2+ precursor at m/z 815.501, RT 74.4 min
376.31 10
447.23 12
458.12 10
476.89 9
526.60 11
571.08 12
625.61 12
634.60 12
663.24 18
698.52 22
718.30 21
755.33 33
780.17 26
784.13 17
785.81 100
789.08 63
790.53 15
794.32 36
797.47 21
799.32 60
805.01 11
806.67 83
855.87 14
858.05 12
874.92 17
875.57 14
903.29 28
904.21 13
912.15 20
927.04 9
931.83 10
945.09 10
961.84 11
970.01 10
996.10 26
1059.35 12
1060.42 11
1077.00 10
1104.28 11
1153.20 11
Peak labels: 376.31 = y_1; 931.83 = y_8; 458.12 = b_2; 806.67 = parent-H2O^2
Shortlist:
  [+229.1629]-DLLAGGVAAAVSK[+229.1629] [confident, 98%]
Elemental formula: C67[13C]8H130N16[15N]2O21; Share of listed intensity explained: 13%; Taxon: Mus musculus; Neutral mass: 1628.987 Da; Residues the ladder does not order: D1-L2, L3-G5, G6-S12

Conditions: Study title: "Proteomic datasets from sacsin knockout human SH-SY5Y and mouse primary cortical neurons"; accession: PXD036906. Source organism: Mus musculus. For digestion, trypsin was used. Fragmented by CID. Fragments were measured at unit resolution, so match them within 0.5 m/z.